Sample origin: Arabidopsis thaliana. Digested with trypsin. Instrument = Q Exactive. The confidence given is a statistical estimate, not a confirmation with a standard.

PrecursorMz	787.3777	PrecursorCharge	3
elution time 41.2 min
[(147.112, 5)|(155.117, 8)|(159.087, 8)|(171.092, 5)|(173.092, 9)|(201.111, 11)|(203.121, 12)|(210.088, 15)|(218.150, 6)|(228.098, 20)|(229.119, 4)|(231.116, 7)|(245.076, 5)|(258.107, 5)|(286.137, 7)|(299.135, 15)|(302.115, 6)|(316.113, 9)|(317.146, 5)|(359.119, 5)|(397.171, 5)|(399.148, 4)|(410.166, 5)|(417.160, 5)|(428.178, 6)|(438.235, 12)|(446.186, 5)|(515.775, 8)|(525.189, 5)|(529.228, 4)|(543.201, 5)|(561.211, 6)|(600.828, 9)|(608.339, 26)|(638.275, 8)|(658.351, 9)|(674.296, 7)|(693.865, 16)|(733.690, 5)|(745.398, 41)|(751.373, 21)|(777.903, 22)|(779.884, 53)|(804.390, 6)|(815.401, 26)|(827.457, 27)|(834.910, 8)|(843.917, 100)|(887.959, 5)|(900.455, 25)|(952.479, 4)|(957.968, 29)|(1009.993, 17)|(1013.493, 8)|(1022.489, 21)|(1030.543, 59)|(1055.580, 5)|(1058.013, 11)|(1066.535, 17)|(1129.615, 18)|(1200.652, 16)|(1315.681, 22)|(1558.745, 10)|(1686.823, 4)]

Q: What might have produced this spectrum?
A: GSTAEDLGAGN[Deamidated]ADAVWVHGLGYAK (prob. 0.98)

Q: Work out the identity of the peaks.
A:
147.112 y1
218.150 y2
438.235 y4
608.339 y6
745.398 y7
1030.543 y9
515.775 y9(2+)
1129.615 y10
1200.652 y11
600.828 y11(2+)
1315.681 y12
693.865 y13(2+)
751.373 y14(2+)
1558.745 y15
779.884 y15(2+)
815.401 y16(2+)
1686.823 y17
843.917 y17(2+)
900.455 y18(2+)
957.968 y19(2+)
1022.489 y20(2+)
1058.013 y21(2+)
317.146 b4
446.186 b5
561.211 b6
674.296 b7
834.910 y17-H2O(2+)
1013.493 y20-H2O(2+)
228.098 b3-H2O
299.135 b4-H2O
428.178 b5-H2O
543.201 b6-H2O
173.092 internal TA
229.119 internal DL
245.076 internal ED
258.107 internal ADA
286.137 internal DLG
316.113 internal AED
359.119 internal GN[Deamidated]AD
417.160 internal TAED